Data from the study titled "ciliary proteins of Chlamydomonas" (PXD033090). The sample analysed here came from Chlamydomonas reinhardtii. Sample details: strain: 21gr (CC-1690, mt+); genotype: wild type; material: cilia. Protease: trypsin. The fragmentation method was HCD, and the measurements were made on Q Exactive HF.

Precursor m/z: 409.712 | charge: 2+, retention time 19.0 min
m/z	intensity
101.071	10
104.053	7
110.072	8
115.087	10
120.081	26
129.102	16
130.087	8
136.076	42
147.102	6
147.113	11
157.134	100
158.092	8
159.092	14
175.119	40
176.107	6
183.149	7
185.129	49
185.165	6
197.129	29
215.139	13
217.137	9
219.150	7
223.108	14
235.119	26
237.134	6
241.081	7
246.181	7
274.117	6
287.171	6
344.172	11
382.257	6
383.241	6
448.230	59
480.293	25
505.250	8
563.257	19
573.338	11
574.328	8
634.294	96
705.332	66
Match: LAADSWR (99%)
Modifications: none
Molecular formula: C36H55N11O11
Calculated mass: 817.4083 Da
Share of listed intensity explained: 57%
Measured neutral mass: 817.409 Da
Order taken from the database: S5-W6
What each peak is: {"a2": 157.134, "y5": 634.294, "y6": 705.332, "y3": 448.230, "b2": 185.129, "y1": 175.119, "y4": 563.257, "W immonium": 159.092, "y2-NH3": 344.172, "y1-NH3": 158.092, "internal SW": 274.117}